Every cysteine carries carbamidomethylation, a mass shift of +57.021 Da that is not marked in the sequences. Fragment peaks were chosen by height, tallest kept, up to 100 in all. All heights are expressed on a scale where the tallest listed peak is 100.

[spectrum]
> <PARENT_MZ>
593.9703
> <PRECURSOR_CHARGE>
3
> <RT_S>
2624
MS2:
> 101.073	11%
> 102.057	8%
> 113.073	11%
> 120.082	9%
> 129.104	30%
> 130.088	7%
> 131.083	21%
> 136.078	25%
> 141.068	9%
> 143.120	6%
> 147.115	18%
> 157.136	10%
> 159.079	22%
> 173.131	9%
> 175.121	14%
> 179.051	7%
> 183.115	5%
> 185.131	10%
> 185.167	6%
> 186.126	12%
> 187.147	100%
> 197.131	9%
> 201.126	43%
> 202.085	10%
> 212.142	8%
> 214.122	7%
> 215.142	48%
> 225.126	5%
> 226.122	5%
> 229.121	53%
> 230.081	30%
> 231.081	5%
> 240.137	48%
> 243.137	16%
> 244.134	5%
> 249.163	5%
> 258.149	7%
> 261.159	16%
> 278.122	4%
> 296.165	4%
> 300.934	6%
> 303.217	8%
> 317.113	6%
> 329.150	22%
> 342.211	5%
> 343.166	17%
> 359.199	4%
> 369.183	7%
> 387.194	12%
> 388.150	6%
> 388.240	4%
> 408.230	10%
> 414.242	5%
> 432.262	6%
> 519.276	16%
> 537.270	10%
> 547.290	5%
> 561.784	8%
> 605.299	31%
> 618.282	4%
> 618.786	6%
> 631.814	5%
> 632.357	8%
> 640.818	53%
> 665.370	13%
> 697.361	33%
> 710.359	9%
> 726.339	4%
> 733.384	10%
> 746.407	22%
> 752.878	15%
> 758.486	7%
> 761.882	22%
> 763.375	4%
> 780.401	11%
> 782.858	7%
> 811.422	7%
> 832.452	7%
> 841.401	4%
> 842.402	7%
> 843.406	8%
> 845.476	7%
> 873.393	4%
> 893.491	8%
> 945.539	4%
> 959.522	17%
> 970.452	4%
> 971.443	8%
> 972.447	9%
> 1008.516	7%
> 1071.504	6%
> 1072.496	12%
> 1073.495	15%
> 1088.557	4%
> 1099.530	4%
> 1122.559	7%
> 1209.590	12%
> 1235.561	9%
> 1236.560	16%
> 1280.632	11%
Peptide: GTVEIASNDLDKEFNK
Probability: 99%
Molecular formula: C76H122N20O29 | Mass error: +11.5 ppm | Protein: ABC transporter ATP-binding protein (MX635_01480, A0AAW8R9Q9) | Protein's organism: Carnobacterium divergens | Measured neutral mass: 1778.889 Da
Fragment matches: 102.06: Imm-E; 120.08: Imm-F; 129.10: y1-18; 130.09: y1-17; 131.08: y2(2+); 141.07: b2-18; 147.12: y1; 159.08: b2; 240.14: b3-18; 244.13: y2-17; 258.15: b3; 261.16: y2; 317.11: int(SND); 359.20: a4; 369.18: b4-18; 387.19: b4; 388.15: int(ASND); 408.23: y3; 537.27: y4; 561.78: y9(2+); 605.30: y10(2+); 631.81: y11-18(2+); 640.82: y11(2+); 665.37: y5; 697.36: y12(2+); 752.88: y13-18(2+); 761.88: y13(2+); 763.38: y6-17; 780.40: y6; 811.42: y14(2+); 893.49: y7; 1008.52: y8; 1122.56: y9; 1209.59: y10; 1280.63: y11
Another precursor seems to contribute: VENVNIMNVR, 2+, precursor 594.32. Ions: 175.12: y1; 229.12: b2; 343.17: b3; 519.28: y4; 746.41: y6; 845.48: y7; 959.52: y8

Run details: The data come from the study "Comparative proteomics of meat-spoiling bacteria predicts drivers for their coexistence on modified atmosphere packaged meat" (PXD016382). Sample conditions: material: bacterial cells; medium: meat simulation medium; time: exponential growth phase. Peptides were produced with trypsin as the protease. Acquired on Q Exactive HF-X with HCD.